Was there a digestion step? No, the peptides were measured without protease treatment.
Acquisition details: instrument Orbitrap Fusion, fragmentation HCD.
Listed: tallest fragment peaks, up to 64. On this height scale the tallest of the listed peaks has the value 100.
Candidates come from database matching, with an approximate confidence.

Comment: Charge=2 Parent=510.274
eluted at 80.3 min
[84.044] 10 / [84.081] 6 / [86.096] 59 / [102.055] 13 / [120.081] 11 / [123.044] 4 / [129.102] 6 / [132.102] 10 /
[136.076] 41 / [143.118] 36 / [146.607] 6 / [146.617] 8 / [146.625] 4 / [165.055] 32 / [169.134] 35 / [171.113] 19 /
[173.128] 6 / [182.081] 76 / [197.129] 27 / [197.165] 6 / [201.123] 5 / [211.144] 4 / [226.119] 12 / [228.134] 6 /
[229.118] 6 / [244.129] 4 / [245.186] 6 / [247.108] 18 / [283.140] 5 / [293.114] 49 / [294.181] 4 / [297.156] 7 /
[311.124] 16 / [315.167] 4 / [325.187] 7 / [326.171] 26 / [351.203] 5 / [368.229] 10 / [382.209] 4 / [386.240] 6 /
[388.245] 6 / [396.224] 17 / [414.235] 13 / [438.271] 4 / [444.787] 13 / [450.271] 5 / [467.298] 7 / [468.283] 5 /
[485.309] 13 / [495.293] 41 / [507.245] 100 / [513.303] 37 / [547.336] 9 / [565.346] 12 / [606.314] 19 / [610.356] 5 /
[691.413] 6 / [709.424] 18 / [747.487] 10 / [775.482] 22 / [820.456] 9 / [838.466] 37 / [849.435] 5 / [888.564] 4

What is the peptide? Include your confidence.
GLGSVVPVEY
Probability correct: 0.99

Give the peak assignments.
507.25 y4, 182.08 y1, 86.10 imm. L/I, 293.11 y2-H2O, 495.29 b6-H2O, 136.08 imm. Y, 513.30 b6, 838.47 b9, 143.12 a2, 169.13 int(VP-CO), 197.13 int(VP), 326.17 int(PVE), 606.31 y5, 171.11 b2, 709.42 b8, 396.22 b5-H2O, 311.12 y2, 102.06 imm. E, 414.24 b5, 485.31 a6, 226.12 int(GSV-H2O), 84.04 imm. E-H2O, 820.46 b9-H2O, 297.16 b4-H2O, 386.24 a5, 229.12 int(VE), 691.41 b8-H2O, 228.13 b3, 610.36 b7, 849.44 y8, 201.12 int(VE-CO), 244.13 int(GSV), 315.17 b4

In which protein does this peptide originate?
Lysine-specific demethylase 3B (KDM3B, Q7LBC6), residues 130 to 139.

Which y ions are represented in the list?
y1, y2, y4, y5 and y8.

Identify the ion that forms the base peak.
m/z 507.245 corresponds to y4, i.e. the last 4 residues (PVEY), charge 1+.